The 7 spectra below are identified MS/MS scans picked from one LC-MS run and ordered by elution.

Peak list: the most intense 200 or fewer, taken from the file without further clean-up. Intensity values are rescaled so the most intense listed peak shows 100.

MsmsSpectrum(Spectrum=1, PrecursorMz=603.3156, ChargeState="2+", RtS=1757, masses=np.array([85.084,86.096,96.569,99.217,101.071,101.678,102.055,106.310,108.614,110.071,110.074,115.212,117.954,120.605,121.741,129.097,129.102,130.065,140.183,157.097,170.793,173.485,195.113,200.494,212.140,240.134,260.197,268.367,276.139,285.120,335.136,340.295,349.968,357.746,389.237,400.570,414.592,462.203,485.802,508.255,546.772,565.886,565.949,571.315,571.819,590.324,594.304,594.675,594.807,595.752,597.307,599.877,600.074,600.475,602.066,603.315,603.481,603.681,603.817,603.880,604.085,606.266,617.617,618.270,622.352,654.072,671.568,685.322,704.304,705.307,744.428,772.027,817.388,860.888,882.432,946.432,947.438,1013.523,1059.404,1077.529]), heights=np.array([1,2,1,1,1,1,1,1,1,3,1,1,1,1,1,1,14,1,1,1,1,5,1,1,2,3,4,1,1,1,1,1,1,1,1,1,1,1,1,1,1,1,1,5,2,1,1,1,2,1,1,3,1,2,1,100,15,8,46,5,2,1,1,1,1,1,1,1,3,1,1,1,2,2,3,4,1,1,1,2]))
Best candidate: KM(+15.99)ADQNLEKL - almost certain, 99%
Chemical formula: C50H88N14O18S | Backbone bonds with an ion: 6 of 9 | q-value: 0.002 | Source protein: Vesicle transport protein USE1 (USE1, Q9NZ43) | Species: Homo sapiens | Order not shown by the fragments: A3-D4, Q5-N6, K9-L10
What each peak is:
603.315,parent^2
603.817,parent^2 13C
571.315,parent-CH4SO^2
260.197,y2
946.432,b8
882.432,b8-CH4SO
704.304,b6
571.819,parent-CH4SO^2 13C
1077.529,y9
86.096,Imm-L/I
594.807,parent-NH3^2
212.140,b2-CH4SO
817.388,b7
1013.523,y9-CH4SO
947.438,b8 13C
462.203,b4
594.304,parent-H2O^2
705.307,b6 13C
276.139,b2
744.428,y6
389.237,y3
101.071,Imm-Q
102.055,Imm-E

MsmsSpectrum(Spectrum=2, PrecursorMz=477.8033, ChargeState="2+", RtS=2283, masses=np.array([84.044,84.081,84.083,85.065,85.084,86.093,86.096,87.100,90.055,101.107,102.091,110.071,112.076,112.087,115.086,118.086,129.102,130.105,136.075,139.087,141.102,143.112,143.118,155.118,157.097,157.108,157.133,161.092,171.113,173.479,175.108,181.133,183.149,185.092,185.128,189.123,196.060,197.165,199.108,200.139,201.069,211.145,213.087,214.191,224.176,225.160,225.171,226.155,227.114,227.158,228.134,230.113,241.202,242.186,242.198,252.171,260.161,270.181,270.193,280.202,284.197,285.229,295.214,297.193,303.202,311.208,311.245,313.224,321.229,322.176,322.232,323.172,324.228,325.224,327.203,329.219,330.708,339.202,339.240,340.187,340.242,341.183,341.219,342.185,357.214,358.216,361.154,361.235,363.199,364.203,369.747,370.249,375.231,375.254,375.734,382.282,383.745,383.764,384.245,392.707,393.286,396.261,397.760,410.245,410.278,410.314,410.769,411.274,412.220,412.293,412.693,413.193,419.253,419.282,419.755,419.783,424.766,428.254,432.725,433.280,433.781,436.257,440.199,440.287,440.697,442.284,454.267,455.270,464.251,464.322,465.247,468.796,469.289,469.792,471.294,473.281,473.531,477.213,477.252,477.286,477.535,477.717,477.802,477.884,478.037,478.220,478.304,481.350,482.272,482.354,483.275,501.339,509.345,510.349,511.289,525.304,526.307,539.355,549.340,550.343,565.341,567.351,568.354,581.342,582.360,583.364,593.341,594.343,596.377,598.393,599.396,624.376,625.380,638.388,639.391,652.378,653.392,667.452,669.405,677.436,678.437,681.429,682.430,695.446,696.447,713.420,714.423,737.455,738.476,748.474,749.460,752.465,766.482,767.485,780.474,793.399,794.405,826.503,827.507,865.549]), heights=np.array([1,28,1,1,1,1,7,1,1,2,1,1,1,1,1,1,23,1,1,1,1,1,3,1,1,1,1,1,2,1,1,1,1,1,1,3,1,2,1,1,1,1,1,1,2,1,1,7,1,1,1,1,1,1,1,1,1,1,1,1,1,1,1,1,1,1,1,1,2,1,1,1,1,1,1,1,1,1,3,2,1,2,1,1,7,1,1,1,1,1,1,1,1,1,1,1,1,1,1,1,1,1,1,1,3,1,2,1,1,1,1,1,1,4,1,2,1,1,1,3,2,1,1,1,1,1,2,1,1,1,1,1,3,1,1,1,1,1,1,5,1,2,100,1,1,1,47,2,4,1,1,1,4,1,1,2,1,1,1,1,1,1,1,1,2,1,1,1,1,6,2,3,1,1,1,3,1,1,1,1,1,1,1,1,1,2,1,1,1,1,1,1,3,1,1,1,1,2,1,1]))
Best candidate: KLDPKIAVA - almost certain, 99%
Chemical formula: C44H79N11O12 | Backbone bonds with an ion: 8 of 8 | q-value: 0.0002 | Source protein: Triosephosphate isomerase (TPI1, P60174) | Species: Homo sapiens | Order not shown by the fragments: none
What each peak is:
477.802,parent^2
84.081,Imm-K-NH3
86.096,Imm-L/I
357.214,b3
598.393,y6
509.345,internal PKIAV
189.123,y2
766.482,b7
433.280,b8^2
339.240,internal PKI
469.289,parent-NH3^2
410.278,internal PKIA
171.113,y2-H2O
340.187,b3-NH3
582.360,b5
713.420,y7
101.107,a1
341.183,internal DPK
224.176,b2-H2O
599.396,y6 13C
433.781,b8^2 13C
454.267,b4
826.503,y8
677.436,b6-H2O
469.792,parent-NH3^2 13C
242.186,b2
695.446,b6
339.202,b3-H2O
358.216,b3 13C
510.349,internal PKIAV 13C
436.257,b4-H2O
85.084,Imm-K-NH3 13C
90.055,y1
767.485,b7 13C
225.160,b2-NH3
383.745,b7^2
412.293,internal KIAV
329.219,a3
749.460,b7-NH3
214.191,a2
827.507,y8 13C
565.341,b5-NH3
714.423,y7 13C
313.224,internal KIA
748.474,b7-H2O
375.231,b7-NH3^2
583.364,b5 13C
696.447,b6 13C
375.734,b7-NH3^2 13C
501.339,y5
284.197,internal IAV
678.437,b6-H2O 13C
667.452,a6
865.549,b8
384.245,b7^2 13C
455.270,b4 13C
87.100,Imm-L/I 13C
424.766,b8-NH3^2
342.185,internal DPK 13C
260.161,y3
468.796,parent-H2O^2
340.242,internal PKI 13C

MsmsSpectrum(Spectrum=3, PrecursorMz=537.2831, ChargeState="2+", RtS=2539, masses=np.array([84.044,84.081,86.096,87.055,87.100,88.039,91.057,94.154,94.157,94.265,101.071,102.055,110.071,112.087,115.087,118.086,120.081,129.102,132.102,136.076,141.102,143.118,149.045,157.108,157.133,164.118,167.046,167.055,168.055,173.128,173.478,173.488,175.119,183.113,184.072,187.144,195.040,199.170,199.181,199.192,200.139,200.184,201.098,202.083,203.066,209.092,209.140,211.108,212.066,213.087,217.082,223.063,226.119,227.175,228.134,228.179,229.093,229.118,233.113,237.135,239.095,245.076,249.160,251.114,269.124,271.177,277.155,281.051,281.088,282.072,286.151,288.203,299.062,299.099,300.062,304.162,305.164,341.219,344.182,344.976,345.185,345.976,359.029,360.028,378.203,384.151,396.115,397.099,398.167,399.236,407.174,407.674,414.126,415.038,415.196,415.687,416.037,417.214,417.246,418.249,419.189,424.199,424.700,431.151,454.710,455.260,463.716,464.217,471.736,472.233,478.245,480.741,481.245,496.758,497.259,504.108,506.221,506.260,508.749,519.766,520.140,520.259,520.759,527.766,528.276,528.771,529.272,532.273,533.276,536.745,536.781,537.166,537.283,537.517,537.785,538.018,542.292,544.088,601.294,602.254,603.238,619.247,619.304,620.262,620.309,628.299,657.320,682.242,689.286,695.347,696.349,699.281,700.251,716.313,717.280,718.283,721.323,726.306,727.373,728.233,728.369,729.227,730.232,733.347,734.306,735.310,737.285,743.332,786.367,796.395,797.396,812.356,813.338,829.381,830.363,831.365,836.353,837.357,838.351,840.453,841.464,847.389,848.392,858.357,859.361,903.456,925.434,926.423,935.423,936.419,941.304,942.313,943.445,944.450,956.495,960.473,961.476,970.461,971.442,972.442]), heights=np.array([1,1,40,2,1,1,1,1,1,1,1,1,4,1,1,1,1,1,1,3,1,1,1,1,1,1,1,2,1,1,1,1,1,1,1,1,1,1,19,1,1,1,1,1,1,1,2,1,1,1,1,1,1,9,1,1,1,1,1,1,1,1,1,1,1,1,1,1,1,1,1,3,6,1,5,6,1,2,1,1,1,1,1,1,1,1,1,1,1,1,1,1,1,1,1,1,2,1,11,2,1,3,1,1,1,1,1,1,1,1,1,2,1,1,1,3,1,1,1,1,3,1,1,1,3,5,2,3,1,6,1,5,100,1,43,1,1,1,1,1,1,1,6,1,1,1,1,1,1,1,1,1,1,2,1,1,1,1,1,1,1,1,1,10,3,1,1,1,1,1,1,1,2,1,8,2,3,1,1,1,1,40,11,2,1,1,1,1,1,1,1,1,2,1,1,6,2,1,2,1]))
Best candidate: LLNNSDERL - almost certain, 99%
Chemical formula: C44H76N14O17 | Backbone bonds with an ion: 8 of 8 | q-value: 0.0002 | Source protein: AT-rich interactive domain-containing protein 4B (ARID4B, Q4LE39) | Species: Homo sapiens | Order not shown by the fragments: none
What each peak is:
537.283,parent^2
537.785,parent^2 13C
86.096,Imm-L/I
847.389,y7
199.181,a2
417.246,y3
848.392,y7 13C
733.347,y6
227.175,b2
830.363,y7-NH3
619.304,y5
960.473,y8
528.771,parent-NH3^2
288.203,y2
532.273,y4
528.276,parent-H2O^2
424.199,y7^2
87.055,Imm-N
480.741,y8^2
831.365,y7-NH3 13C
529.272,parent-NH3^2 13C
943.445,y8-NH3
961.476,y8 13C
341.219,b3
418.249,y3 13C
229.093,internal NN
228.134,internal LN
87.100,Imm-L/I 13C
471.736,b8^2
200.184,a2 13C
829.381,y7-H2O
271.177,y2-NH3
472.233,b8^2 13C
132.102,y1
424.700,y7^2 13C
184.072,internal NS-H2O
620.309,y5 13C
657.320,b6
399.236,y3-H2O
286.151,internal ER
88.039,Imm-D
84.044,Imm-E-H2O
415.687,y7-NH3^2
455.260,b4
112.087,Imm-R-NH3
944.450,y8-NH3 13C
601.294,y5-H2O
102.055,Imm-E
228.179,b2 13C
203.066,internal SD
786.367,b7
925.434,b8-NH3
542.292,b5
245.076,internal DE
533.276,y4 13C
202.083,internal NS
200.139,internal LN-CO
217.082,internal DE-CO
415.196,y7-H2O^2
431.151,internal NNSD
201.098,internal NN-CO
481.245,y8^2 13C

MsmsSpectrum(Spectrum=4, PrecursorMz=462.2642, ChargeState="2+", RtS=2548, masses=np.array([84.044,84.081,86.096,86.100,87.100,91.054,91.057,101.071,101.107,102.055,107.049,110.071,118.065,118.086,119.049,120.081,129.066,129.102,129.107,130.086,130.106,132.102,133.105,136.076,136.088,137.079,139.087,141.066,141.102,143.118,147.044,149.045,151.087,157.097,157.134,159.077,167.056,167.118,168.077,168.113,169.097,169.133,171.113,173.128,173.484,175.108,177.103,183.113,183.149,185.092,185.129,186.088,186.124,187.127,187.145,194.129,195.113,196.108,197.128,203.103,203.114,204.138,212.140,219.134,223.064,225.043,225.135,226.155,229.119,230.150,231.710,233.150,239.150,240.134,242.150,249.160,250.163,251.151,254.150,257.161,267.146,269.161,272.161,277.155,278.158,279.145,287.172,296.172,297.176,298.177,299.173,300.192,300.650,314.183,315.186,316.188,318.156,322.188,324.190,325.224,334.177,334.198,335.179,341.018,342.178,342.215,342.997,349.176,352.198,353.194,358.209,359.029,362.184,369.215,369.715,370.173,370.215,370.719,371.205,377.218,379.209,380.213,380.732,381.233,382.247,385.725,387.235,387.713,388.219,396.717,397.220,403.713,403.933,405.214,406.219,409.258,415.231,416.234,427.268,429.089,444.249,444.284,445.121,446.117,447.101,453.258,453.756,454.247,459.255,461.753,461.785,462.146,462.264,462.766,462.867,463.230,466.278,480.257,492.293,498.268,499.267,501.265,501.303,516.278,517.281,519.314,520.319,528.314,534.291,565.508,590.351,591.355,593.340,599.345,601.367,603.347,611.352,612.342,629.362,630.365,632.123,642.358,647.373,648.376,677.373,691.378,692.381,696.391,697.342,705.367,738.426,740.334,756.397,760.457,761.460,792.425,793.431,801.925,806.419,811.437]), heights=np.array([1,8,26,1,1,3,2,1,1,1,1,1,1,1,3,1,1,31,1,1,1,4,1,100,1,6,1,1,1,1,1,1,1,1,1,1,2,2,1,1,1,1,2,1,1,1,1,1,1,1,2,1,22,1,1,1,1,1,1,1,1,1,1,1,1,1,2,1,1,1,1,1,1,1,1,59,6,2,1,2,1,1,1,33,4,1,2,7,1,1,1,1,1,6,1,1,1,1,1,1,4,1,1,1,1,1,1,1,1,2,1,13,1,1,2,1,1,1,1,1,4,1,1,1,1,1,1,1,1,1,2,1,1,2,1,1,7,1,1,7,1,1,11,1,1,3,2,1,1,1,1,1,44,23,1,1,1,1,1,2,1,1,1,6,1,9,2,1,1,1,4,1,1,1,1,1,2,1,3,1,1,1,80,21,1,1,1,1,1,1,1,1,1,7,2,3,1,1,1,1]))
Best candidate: YLGAGKTTL - almost certain, 99%
Chemical formula: C42H70N10O13 | Backbone bonds with an ion: 7 of 8 | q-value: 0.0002 | Order not shown by the fragments: G5-K6
What each peak is:
136.076,Imm-Y
647.373,y7
249.160,a2
462.264,parent^2
277.155,b2
86.096,Imm-L/I
462.766,parent^2 13C
186.124,internal GK
648.376,y7 13C
519.314,y5
84.081,Imm-K-NH3
760.457,y8
250.163,a2 13C
314.183,internal GAGK
137.079,Imm-Y 13C
590.351,y6
132.102,y1
334.177,b3
278.158,b2 13C
629.362,y7-H2O
453.258,parent-H2O^2
792.425,b8
761.460,y8 13C
405.214,b4
257.161,internal AGK
171.113,internal LG
520.319,y5 13C
287.172,internal GKT
453.756,parent-H2O^2 13C
129.066,internal GA
377.218,a4
233.150,y2
380.732,y8^2
203.103,internal TT
793.431,b8 13C
187.127,internal GK 13C
175.108,internal TT-CO
358.209,internal AGKT
101.071,internal GA-CO
143.118,internal LG-CO
591.355,y6 13C
87.100,Imm-L/I 13C
185.092,internal TT-H2O
630.365,y7-H2O 13C
242.150,internal LGA
186.088,internal GAG
691.378,b7
334.198,y3
269.161,internal GKT-H2O
388.219,internal GKTT
501.303,y5-H2O
335.179,b3 13C
396.717,b8^2
381.233,y8^2 13C
315.186,internal GAGK 13C
212.140,internal KT-H2O
406.219,b4 13C
387.713,b8-H2O^2
230.150,internal KT
299.173,internal LGAG
316.188,y3-H2O
324.190,y7^2
444.284,y4-H2O
692.381,b7 13C
133.105,y1 13C
101.107,Imm-K

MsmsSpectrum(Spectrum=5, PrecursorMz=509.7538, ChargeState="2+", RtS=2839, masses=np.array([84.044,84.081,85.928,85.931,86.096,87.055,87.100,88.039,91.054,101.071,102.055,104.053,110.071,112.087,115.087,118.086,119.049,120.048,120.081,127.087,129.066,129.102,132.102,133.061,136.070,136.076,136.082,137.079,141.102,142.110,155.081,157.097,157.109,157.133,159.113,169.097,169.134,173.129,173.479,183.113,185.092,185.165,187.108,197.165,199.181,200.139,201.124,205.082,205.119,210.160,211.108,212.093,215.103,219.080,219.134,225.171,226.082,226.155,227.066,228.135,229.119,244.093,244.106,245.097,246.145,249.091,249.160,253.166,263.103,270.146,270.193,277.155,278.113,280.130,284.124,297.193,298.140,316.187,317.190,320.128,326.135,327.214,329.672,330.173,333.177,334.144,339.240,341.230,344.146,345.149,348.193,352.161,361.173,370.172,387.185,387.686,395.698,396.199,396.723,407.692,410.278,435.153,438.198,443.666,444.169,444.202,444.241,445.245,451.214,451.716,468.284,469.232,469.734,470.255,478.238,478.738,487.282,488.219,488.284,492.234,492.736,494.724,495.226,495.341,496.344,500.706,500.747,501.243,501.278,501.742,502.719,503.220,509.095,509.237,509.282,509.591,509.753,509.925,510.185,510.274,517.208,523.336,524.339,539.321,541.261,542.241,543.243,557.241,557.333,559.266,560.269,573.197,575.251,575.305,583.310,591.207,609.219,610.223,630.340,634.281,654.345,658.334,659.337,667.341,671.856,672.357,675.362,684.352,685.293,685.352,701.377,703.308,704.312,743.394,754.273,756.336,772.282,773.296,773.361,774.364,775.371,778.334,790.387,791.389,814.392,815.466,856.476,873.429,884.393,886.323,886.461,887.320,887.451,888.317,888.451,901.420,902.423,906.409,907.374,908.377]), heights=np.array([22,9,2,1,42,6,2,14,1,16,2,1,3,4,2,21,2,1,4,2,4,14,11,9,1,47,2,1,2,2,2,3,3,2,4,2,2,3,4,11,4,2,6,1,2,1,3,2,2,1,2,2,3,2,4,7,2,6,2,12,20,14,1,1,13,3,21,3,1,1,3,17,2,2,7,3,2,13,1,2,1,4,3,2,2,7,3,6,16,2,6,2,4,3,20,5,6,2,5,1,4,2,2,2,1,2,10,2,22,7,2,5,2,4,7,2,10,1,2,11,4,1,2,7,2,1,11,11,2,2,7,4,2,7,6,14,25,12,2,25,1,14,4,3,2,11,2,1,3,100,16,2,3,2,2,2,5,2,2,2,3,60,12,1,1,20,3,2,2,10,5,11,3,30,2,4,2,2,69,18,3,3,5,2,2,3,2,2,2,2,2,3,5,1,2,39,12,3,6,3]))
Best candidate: RLACDVDQV - almost certain, 99%
Chemical formula: C41H71N13O15S | Backbone bonds with an ion: 7 of 8 | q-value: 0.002 | Source protein: DNA-dependent protein kinase catalytic subunit (PRKDC, P78527) | Species: Homo sapiens | Order not shown by the fragments: R1-L2
What each peak is:
559.266,b5
773.361,b7
658.334,b6
86.096,Imm-L/I
901.420,b8
509.753,parent^2
84.044,Imm-Q-NH3
451.214,b8^2
118.086,y1
229.119,y2-NH3
387.185,b7^2
774.364,b7 13C
560.269,b5 13C
101.071,Imm-Q
344.146,y3-NH3
88.039,Imm-D
244.093,internal DQ
246.145,y2
228.135,y2-H2O
659.337,b6 13C
902.423,b8 13C
501.243,parent-NH3^2
500.747,parent-H2O^2
542.241,b5-NH3
444.241,b4
451.716,b8^2 13C
187.108,internal DV-CO
341.230,b3
387.686,b7^2 13C
112.087,Imm-R-NH3
756.336,b7-NH3
361.173,y3
253.166,b2-NH3
775.371,b7 13C2
215.103,internal DV
270.193,b2
329.672,b6^2
630.340,a6
501.742,parent-NH3^2 13C
884.393,b8-NH3
330.173,b6^2 13C
345.149,y3-NH3 13C
873.429,a8
87.100,Imm-L/I 13C
543.243,b5-NH3 13C
445.245,b4 13C
541.261,b5-H2O
245.097,internal DQ 13C
Apparently also in the isolation window: TM(+15.99)ADSSYNL (2+), giving y1 132.102, b2 249.091, b3 320.128, b4 435.153, b6 609.219, b7 772.282, b8 886.323

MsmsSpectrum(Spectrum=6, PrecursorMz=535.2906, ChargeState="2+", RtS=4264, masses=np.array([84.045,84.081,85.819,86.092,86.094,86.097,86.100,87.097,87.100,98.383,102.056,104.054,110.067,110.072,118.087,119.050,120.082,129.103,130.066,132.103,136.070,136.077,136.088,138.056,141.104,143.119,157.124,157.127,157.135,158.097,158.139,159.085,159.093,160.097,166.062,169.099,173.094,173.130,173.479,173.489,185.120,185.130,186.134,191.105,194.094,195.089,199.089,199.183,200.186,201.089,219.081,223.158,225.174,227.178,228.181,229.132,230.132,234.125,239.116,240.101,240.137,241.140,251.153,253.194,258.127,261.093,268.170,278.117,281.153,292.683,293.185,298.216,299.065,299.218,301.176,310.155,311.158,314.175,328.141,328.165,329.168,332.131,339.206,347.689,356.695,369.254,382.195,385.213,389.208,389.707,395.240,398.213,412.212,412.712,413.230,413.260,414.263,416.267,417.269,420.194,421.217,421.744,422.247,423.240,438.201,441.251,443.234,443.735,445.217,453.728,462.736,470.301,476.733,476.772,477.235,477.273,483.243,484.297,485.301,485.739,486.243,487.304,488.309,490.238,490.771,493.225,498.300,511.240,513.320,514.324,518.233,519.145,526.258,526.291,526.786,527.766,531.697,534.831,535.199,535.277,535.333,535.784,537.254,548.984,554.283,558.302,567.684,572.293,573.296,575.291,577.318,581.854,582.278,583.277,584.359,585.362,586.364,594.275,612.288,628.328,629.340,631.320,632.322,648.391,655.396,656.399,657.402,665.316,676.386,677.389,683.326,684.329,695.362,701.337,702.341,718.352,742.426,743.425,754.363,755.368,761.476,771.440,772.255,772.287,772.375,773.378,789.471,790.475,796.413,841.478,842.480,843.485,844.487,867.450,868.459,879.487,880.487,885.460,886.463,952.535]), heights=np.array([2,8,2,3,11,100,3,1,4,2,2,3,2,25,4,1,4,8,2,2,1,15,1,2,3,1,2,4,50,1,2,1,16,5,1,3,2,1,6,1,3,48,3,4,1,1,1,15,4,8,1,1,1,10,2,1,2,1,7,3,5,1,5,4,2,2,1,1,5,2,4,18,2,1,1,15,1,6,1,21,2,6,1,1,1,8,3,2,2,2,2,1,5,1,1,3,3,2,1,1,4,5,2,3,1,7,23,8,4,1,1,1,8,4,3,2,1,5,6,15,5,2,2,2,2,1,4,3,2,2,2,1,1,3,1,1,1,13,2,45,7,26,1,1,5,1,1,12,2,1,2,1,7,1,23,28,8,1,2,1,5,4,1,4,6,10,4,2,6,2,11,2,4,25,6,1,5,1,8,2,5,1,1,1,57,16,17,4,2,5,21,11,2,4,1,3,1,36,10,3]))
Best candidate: ALIAEMIHTA - almost certain, 99%
Chemical formula: C47H80N12O14S | Backbone bonds with an ion: 8 of 9 | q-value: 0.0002 | Source protein: All trans-polyprenyl-diphosphate synthase PDSS1 (PDSS1, Q5T2R2) | Species: Homo sapiens | Order not shown by the fragments: A1-L2
What each peak is:
86.097,Imm-L/I
772.375,y7
157.135,a2
185.130,b2
885.460,y8
701.337,y6
110.072,Imm-H
443.234,y8^2
328.165,y3
298.216,b3
773.378,y7 13C
310.155,y3-H2O
199.183,internal LI-CO
572.293,y5
683.326,y6-H2O
886.463,y8 13C
227.178,internal LI
443.735,y8^2 13C
369.254,b4
754.363,y7-H2O
201.089,internal AE
239.116,internal HT
441.251,y4
314.175,internal IAE
702.341,y6 13C
332.131,internal AEM
742.426,b7
251.153,internal IH
629.340,b6
554.283,y5-H2O
87.100,Imm-L/I 13C
867.450,y8-H2O
498.300,b5
445.217,internal IAEM
191.105,y2
200.186,internal LI-CO 13C
186.134,b2 13C
423.240,y4-H2O
104.054,Imm-M
526.291,parent-H2O^2
511.240,internal EMIH
382.195,internal MIH
879.487,b8
228.181,internal LI 13C
684.329,y6-H2O 13C
102.056,Imm-E
158.139,a2 13C
84.045,Imm-E-H2O
173.094,y2-H2O
755.368,y7-H2O 13C
490.771,b9^2
261.093,internal EM
573.296,y5 13C
329.168,y3 13C
526.786,parent-NH3^2
868.459,y8-H2O 13C
880.487,b8 13C
223.158,internal IH-CO
311.158,y3-H2O 13C
483.243,internal MIHT
743.425,b7 13C
470.301,a5
299.218,b3 13C

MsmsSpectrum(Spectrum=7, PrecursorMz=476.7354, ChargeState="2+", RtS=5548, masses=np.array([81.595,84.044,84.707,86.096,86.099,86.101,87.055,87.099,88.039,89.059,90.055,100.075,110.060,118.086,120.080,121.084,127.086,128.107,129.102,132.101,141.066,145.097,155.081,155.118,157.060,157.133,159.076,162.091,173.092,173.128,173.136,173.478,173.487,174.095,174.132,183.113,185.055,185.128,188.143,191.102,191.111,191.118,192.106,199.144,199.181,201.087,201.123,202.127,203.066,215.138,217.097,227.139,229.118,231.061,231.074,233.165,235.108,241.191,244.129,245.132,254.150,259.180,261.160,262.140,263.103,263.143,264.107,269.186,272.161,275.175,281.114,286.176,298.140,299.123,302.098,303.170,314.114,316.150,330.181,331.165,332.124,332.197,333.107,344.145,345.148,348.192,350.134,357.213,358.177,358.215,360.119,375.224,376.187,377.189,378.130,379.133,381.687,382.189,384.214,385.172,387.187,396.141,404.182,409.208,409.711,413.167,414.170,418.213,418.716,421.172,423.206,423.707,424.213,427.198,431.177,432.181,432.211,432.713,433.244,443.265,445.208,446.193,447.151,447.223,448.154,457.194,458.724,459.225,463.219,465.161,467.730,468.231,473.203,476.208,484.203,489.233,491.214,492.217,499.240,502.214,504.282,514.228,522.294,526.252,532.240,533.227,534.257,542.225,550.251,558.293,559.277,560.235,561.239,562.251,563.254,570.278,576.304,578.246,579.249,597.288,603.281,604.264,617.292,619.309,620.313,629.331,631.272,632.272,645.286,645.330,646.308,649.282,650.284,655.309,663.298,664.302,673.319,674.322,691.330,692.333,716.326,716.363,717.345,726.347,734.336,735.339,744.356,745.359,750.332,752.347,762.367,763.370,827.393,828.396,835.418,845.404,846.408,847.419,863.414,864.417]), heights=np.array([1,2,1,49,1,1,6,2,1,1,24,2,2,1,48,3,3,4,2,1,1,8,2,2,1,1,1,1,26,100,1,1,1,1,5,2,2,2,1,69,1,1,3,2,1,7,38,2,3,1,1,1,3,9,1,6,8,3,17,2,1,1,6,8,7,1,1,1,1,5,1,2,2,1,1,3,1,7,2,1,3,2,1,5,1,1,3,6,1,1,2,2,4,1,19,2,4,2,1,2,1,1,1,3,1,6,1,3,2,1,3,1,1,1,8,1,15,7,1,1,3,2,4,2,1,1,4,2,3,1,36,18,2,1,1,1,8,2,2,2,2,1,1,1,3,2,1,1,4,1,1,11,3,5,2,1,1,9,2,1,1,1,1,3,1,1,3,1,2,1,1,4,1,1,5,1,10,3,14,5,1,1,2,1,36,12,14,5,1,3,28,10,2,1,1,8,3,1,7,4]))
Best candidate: SLDDFLATA - almost certain, 99%
Chemical formula: C42H65N9O16 | Backbone bonds with an ion: 7 of 8 | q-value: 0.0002 | Source protein: Large subunit GTPase 1 homolog (LSG1, Q9H089) | Species: Homo sapiens | Order not shown by the fragments: S1-L2
What each peak is:
173.128,a2
191.102,y2
86.096,Imm-L/I
120.080,Imm-F
201.123,b2
734.336,y7-H2O
467.730,parent-H2O^2
762.367,b7
173.092,y2-H2O
90.055,y1
378.130,internal DDF
468.231,parent-H2O^2 13C
244.129,y3-H2O
744.356,b7-H2O
691.330,b6
735.339,y7-H2O 13C
560.235,b5-H2O
763.370,b7 13C
673.319,b6-H2O
231.061,internal DD
578.246,b5
262.140,y3
235.108,internal DF-CO
845.404,b8-H2O
431.177,b4
491.214,internal LDDF
263.103,internal DF
863.414,b8
316.150,b3
413.167,b4-H2O
233.165,internal FL-CO
357.213,y4-H2O
261.160,internal FL
344.145,internal LDD
692.333,b6 13C
745.359,b7-H2O 13C
376.187,internal DFL
550.251,a5
864.417,b8 13C
229.118,internal LD
846.408,b8-H2O 13C
674.322,b6-H2O 13C
192.106,y2 13C
752.347,y7
619.309,y6-H2O
121.084,Imm-F 13C
203.066,internal DD-CO
561.239,b5-H2O 13C
202.127,b2 13C
379.133,internal DDF 13C
185.128,internal LA
447.223,internal DFLA
183.113,b2-H2O
504.282,y5-H2O
375.224,y4
579.249,b5 13C
286.176,internal LAT
492.217,internal LDDF 13C
298.140,b3-H2O
245.132,y3-H2O 13C
332.197,internal FLA
88.039,Imm-D
157.133,internal LA-CO
522.294,y5
620.313,y6-H2O 13C
432.181,b4 13C
264.107,internal DF 13C
414.170,b4-H2O 13C
263.143,y3 13C
835.418,a8
377.189,internal DFL 13C
345.148,internal LDD 13C
358.215,y4-H2O 13C
433.244,internal FLAT

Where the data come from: Sample source (organism): Homo sapiens. Conditions of this sample: run type: fraction series; strain: SK-N-MC expressing HLA-A*02:01; material: cells; health: Ewing sarcoma; treatment: interferon gamma; dose: 100 IU/mL; time: 24 h; extract: HLA class I peptides (bb7.2 immunoprecipitation); fraction: 5. Proteolytic digestion was not part of the sample preparation. The instrument in this experiment was Orbitrap Fusion; ions were fragmented by HCD.